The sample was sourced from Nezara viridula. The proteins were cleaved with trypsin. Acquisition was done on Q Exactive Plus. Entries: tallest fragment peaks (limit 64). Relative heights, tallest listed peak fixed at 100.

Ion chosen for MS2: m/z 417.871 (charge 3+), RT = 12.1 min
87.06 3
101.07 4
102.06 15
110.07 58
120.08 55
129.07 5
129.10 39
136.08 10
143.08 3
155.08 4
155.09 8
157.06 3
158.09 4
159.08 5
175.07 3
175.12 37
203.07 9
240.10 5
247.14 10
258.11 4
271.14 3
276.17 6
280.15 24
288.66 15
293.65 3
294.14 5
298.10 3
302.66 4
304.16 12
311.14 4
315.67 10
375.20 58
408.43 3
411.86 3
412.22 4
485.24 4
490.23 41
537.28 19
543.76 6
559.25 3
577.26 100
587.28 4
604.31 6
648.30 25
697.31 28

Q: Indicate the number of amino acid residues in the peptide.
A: Number of residues: 11.

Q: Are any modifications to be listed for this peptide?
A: No reportable modification.

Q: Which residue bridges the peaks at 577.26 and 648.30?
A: Gap of 71.04 observed, consistent with residue mass 71.04 for alanine (A).

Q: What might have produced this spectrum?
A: FKEQAASDAER
Estimated confidence: very high

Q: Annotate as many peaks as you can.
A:
175.12,y1
304.16,y2
375.20,y3
490.23,y4
577.26,y5
648.30,y6
276.17,b2
604.31,b5
302.66,b5++
158.09,y1-NH3
559.25,y5-H2O
543.76,y10-H2O++
587.28,b5-NH3
293.65,b5-H2O++
294.14,b5-NH3++
411.86,precursor-H2O+++
143.08,internal-AA
159.08,internal-AS
175.07,internal-SD-CO
203.07,internal-SD
240.10,internal-EQ-H2O
258.11,internal-EQ
271.14,internal-QAA
101.07,imm(Q)
102.06,imm(E)
120.08,imm(F)

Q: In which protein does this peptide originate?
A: Nucleolar protein 14 (NEZAVI_LOCUS12720, A0A9P0HLV1), residues 899 to 909.